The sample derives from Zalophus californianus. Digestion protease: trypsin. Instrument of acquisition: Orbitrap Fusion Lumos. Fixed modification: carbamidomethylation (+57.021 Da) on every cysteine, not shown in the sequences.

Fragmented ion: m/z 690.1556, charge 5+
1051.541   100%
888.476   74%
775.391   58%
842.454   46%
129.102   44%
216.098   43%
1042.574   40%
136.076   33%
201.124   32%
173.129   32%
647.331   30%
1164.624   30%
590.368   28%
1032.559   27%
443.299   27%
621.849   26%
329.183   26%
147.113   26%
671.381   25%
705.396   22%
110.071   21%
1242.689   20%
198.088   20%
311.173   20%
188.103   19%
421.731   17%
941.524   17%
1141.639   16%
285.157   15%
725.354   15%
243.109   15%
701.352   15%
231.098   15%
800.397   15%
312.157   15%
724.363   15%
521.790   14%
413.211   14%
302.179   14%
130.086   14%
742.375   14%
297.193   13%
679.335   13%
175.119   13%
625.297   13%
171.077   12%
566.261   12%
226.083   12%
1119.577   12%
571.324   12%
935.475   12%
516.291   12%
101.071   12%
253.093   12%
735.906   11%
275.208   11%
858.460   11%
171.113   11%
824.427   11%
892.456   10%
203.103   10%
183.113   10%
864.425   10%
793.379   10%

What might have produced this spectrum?
LGNQETVVLEAHDLNQNTEVTVTVHDFPAKK
Est. probability: 99%

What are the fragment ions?
147.113 → y1+
275.208 → y2+
443.299 → y4+
590.368 → y5+
705.396 → y6+
842.454 → y7+
421.731 → y7++
941.524 → y8+
1042.574 → y9+
521.790 → y9++
1141.639 → y10+
571.324 → y10++
1242.689 → y11+
621.849 → y11++
671.381 → y12++
735.906 → y13++
171.113 → b2+
285.157 → b3+
413.211 → b4+
742.375 → b7+
129.102 → y1-H2O+
130.086 → y1-NH3+
625.297 → b6-H2O+
724.363 → b7-H2O+
725.354 → b7-NH3+
297.193 → internal-PAK
101.071 → Q immonium
110.071 → H immonium

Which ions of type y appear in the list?
y1, y2, y4, y5, y6, y7, y8, y9, y10, y11, y12 and y13.

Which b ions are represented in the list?
b2, b3, b4 and b7.

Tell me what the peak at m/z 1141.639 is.
The identity of the m/z 1141.639 peak is y10+: the last 10 residues (VTVHDFPAKK), charge 1+.

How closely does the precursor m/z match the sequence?
Computed m/z 690.1568, giving -1.8 ppm error.